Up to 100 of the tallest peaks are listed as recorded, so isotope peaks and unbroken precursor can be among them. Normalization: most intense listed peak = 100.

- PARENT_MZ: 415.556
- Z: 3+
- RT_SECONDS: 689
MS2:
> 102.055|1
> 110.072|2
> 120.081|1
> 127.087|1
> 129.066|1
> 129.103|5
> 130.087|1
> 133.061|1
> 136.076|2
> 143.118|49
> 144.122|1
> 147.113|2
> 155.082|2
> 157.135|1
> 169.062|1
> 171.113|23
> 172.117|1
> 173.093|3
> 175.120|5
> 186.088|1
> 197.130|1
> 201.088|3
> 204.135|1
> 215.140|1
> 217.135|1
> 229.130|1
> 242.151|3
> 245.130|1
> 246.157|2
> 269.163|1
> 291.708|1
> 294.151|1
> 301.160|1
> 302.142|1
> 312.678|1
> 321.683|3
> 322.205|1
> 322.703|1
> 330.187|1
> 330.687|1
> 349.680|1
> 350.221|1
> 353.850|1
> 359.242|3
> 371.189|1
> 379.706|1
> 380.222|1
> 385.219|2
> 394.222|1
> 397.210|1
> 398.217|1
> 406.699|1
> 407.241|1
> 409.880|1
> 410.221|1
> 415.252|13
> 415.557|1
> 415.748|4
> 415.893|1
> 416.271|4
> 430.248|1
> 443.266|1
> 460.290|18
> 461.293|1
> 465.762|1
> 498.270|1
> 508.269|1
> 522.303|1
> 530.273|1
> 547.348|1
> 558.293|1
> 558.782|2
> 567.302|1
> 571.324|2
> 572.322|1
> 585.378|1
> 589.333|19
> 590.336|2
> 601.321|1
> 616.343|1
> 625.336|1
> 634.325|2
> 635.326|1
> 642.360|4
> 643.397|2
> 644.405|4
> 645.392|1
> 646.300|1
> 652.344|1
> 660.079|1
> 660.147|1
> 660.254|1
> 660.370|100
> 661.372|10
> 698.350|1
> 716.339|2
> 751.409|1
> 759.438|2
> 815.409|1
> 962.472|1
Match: KGPFVDGHLM[+15.9949]K
Certainty: 0.90
Could also be: -
Modified residues: oxidation on M10
Molecular formula: C56H89N15O15S
Theoretical neutral mass: 1243.6383 Da
Explained intensity: 7%
Backbone bonds with an ion: 8 of 10
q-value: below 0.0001
From protein: Small ribosomal subunit protein uS19 (rpsS, Q72CH6)
Protein's organism: Nitratidesulfovibrio vulgaris
Residues the ladder does not order: G7-L9
What each peak is: 110.07: immonium H | 120.08: immonium F | 129.10: y1-H2O | 130.09: y1-NH3 | 147.11: y1 | 269.16: y5-CH4SO²⁺ | 294.15: y2 | 301.16: y5²⁺ | 353.85: y9³⁺ | 394.22: prec-CH4SO³⁺ | 409.88: prec-NH3³⁺ | 430.25: b4 | 498.27: y9-CH4SO²⁺ | 530.27: y9²⁺ | 558.78: y10²⁺ | 601.32: y5 | 652.34: y6-CH4SO | 716.34: y6 | 751.41: y7-CH4SO | 815.41: y7 | 962.47: y8
Probable second peptide in the scan: AVAETLAR, charge 2, m/z 415.74; its peaks: 171.11: b2 | 175.12: y1 | 242.15: b3 | 246.16: y2 | 359.24: y3 | 460.29: y4 | 589.33: y5 | 660.37: y6 | 759.44: y7

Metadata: Organisms in this study: Nitratidesulfovibrio vulgaris str. Hildenborough and Methanococcus maripaludis S2. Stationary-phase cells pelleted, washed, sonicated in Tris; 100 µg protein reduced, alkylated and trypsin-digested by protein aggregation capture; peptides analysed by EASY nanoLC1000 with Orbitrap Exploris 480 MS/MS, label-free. The sample: material: whole cells; medium: CCMA medium, anaerobic, 37 °C; time: stationary phase. Cleaved with trypsin. Mass spectrometer Orbitrap Exploris 480, fragmentation HCD.